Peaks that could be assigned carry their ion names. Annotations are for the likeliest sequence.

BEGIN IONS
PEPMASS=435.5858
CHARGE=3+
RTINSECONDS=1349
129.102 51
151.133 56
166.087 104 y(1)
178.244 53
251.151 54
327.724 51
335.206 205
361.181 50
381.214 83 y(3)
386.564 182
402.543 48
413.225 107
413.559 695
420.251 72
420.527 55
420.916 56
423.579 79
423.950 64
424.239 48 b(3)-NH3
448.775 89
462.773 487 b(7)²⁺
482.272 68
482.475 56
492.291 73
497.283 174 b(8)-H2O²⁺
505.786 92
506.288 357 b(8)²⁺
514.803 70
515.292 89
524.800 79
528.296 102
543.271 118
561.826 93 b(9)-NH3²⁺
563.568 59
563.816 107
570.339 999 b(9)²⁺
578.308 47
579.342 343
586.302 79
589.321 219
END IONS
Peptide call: RRQLIQESKF (strong, 90%)
Intensity explained: 40%; Bonds covered: 3 of 9; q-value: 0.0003; Order taken from the database: R1-E7

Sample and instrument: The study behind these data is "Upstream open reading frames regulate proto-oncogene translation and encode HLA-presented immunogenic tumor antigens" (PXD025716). The sample material stems from Homo sapiens. Sample details: material: CD34-enriched hematopoietic progenitor cells from mobilized blood; clinical group: benign (no hematological malignancy); extract: HLA class I peptides (W6/32 immunoaffinity); method: nano-LC-MS/MS, Orbitrap Fusion Lumos, CID, positive. Keep in mind that nobody digested this sample with a protease before measuring it. The experiment used CID for fragmentation.